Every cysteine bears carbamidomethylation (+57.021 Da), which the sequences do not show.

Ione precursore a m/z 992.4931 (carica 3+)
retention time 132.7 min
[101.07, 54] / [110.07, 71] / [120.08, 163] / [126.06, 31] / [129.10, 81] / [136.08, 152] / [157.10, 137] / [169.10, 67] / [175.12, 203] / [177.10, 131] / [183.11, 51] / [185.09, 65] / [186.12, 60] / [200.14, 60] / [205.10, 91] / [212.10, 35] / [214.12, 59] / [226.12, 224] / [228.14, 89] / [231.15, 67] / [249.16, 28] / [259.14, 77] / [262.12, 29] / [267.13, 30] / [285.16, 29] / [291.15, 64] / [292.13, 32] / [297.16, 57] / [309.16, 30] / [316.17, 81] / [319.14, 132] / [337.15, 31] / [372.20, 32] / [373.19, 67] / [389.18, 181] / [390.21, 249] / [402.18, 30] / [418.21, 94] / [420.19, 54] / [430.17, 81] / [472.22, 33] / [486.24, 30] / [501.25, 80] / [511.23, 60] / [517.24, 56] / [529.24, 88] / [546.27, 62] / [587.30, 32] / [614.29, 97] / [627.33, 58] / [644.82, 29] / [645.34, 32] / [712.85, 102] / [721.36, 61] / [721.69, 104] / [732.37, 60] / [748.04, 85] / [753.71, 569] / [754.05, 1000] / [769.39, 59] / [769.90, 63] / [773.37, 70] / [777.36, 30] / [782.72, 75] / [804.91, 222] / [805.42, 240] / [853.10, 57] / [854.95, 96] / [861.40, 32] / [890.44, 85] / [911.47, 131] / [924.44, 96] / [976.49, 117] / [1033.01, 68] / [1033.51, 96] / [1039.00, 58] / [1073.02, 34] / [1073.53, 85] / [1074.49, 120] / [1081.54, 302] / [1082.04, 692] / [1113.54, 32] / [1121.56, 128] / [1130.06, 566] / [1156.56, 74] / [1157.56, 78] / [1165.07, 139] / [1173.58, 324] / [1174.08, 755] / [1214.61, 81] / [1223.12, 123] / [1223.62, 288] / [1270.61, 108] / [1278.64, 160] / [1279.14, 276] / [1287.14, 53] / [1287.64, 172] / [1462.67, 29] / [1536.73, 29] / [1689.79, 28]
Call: (ac)-FGGVQVSPPNENVAIHNPFRPWWER, almost certain, 99%
Modifications: acetylation on the N-terminus
Explained intensity: 41%
Measured neutral mass: 2974.457 Da
Fragment assignments:
  175.12 y1+ +R
  773.37 y5+
  587.30 y8++ +PFR
  1287.64 y9+ +N
  712.85 y10++ +H
  769.39 y11++ +I
  804.91 y12++ +A
  1033.01 y16++
  1081.54 y17++ +P
  1130.06 y18++ +P
  1223.12 y20++ +VS
  1287.14 y21++ +Q
  911.47 b9+
  1156.56 y8-NH3+
  1270.61 y9-NH3+
  1073.02 y17-NH3++
  1121.56 y18-NH3++
  1165.07 y19-NH3++
  1214.61 y20-NH3++
  1278.64 y21-NH3++
  214.12 int(GGV)
  285.16 int(GVQ)
  309.16 int(PPN)
  101.07 imm(Q)
  110.07 imm(H)
  120.08 imm(F)
  769.90 y11++ isotope
  805.42 y12++ isotope
  1033.51 y16++ isotope
  1082.04 y17++ isotope
  1157.56 y8-NH3+ isotope
  1223.62 y20++ isotope
  1279.14 y21-NH3++ isotope

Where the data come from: Sample origin: Homo sapiens. Recorded for this sample: material: stimulated saliva; extract: LysC and trypsin digest; method: nano-LC C18 reversed phase, Q Exactive HF, top12 DDA HCD. The data were collected using HCD fragmentation.